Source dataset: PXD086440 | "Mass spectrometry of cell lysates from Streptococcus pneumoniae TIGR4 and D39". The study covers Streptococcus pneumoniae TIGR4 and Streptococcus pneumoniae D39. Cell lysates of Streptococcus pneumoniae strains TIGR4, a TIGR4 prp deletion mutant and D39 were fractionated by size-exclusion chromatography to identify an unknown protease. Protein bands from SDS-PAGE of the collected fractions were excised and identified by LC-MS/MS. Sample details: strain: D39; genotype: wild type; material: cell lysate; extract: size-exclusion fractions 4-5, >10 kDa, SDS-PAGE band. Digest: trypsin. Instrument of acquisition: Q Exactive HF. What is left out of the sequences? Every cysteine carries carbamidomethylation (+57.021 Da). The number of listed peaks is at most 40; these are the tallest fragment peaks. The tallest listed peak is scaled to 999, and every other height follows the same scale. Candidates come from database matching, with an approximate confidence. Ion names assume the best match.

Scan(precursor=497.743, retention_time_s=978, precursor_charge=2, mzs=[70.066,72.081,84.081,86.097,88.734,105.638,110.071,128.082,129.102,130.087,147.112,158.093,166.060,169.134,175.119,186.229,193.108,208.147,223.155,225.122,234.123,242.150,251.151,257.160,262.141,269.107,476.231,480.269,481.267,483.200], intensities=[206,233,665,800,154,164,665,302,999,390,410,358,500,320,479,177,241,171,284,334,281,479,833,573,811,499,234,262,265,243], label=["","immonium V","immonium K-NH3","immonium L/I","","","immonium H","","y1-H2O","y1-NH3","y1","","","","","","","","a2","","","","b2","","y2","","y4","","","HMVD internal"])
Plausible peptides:
* LHHMVDDK, probability 95%
Formula: C42H67N13O13S
Calculated monoisotopic mass: 993.4702 Da
Matched intensity: 53%
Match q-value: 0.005
Species: Streptococcus pneumoniae